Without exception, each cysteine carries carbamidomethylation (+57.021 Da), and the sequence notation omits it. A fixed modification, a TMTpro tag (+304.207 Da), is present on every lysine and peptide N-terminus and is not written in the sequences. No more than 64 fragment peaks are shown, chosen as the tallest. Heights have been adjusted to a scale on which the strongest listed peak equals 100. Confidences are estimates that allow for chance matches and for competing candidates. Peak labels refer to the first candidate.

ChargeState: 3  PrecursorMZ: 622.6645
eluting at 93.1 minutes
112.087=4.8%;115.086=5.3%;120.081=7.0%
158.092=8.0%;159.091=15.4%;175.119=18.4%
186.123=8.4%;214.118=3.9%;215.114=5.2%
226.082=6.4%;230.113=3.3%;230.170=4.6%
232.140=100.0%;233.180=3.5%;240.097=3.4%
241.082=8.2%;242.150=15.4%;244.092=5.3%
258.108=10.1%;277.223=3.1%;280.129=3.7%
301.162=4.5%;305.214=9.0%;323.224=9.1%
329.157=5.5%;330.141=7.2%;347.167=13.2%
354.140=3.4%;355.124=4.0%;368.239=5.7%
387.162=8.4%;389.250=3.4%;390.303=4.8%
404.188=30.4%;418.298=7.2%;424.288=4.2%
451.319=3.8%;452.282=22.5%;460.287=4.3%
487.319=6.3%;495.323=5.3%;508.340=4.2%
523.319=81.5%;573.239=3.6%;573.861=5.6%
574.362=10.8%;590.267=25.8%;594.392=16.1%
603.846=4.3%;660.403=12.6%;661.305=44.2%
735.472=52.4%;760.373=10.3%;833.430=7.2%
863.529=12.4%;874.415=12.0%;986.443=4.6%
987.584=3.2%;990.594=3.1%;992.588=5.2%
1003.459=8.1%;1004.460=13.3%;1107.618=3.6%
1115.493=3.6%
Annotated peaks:
y(1) +R	175.119
y(2) +G	232.140
y(3) +N[+0.9840]	347.167
y(4) +G	404.188
y(5) +W	590.267
y(6) +A	661.305
y(7) +V	760.373
y(8) +N	874.415
y(9) +E	1003.459
b(1) +F	452.282
b(2) +A	523.319
b(4) +VL	735.472
b(5) +Q	863.529
y(1)-17	158.092
y(2)-17	215.114
y(3)-18	329.157
y(3)-17	330.141
y(4)-17	387.162
y(5)-17	573.239
a(1)	424.288
a(2)	495.323
a(3)	594.392
NV-28 internal	186.123
NV internal	214.118
EN-18 internal	226.082
QE-28 internal	230.113
QE-18 internal	240.097
LQ internal	242.150
EN internal	244.092
QE internal	258.108
immonium R-17	112.087
immonium F	120.081
immonium W	159.091
intact tag	305.214
First choice: FAVLQENVAWGN[+0.9840]GR
Confidence: 0.99
Error: -2.1 ppm
Explained intensity: 78%
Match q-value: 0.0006

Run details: The specimen is from Homo sapiens. Peptides were generated by digestion with trypsin. The instrument in this experiment was Orbitrap Exploris 480; ions were fragmented by HCD.